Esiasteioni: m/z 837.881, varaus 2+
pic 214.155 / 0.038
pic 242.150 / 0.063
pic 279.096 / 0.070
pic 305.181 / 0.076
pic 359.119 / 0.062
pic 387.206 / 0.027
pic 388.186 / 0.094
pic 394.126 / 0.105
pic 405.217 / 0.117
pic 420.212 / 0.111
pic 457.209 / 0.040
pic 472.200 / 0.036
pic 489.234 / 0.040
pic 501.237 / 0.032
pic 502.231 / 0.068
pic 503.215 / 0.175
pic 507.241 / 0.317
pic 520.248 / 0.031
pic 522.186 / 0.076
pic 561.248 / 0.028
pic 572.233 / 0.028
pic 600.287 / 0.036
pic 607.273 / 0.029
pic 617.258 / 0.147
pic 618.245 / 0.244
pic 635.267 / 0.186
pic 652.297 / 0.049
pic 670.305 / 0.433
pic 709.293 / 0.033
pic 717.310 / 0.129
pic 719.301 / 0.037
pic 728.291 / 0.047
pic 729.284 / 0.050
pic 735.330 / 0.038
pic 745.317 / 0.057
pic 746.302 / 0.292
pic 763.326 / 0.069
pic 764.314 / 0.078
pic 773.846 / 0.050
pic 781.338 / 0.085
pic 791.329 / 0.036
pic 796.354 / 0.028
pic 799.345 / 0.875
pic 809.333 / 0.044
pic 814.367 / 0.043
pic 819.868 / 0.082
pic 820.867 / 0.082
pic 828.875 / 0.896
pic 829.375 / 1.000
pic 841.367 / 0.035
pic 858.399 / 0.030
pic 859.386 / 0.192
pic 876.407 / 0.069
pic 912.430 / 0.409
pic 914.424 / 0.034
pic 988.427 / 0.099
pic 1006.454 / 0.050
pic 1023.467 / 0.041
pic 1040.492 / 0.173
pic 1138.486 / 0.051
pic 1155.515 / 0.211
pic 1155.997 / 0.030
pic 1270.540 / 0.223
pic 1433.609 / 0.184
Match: QLYDDQIEYSDGTK
Confidence: 80%
Competing matches: QLYDDQLEYSDGTK (prob. 15%)
Explained peaks, taking the likeliest candidate: y3 +GTK 305.18, y4 +D 420.21, y5 +S 507.24, y6 +Y 670.31, y7 +E 799.35, y8 +I 912.43, y9 +Q 1040.49, y10 +D 1155.52, y11 +D 1270.54, y12 +Y 1433.61, y12++ 717.31, y13++ +L 773.85, b2 +QL 242.15, b3 +Y 405.22, b4 +D 520.25, b5 +D 635.27, b6 +Q 763.33, b7 +I 876.41, y5-H2O 489.23, y6-H2O 652.30, y7-H2O 781.34, y9-NH3 1023.47, y10-NH3 1138.49, b3-H2O 387.21, b3-NH3 388.19, b4-H2O 502.23, b4-NH3 503.22, b5-H2O 617.26, b5-NH3 618.25, b6-H2O 745.32, b6-NH3 746.30, b7-H2O 858.40, b7-NH3 859.39, b8-NH3 988.43, a2 214.16, a5 607.27, a6 735.33, prec-H2O++ 828.88, prec-NH3++ 829.38, internal-YD 279.10, internal-DDQ 359.12, internal-YDD 394.13, internal-YDDQ 522.19

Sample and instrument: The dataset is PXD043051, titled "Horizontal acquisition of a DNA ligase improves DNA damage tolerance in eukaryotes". The sample was sourced from Adineta vaga. Proteins were proteolysed with trypsin. The spectra were recorded on timsTOF Pro.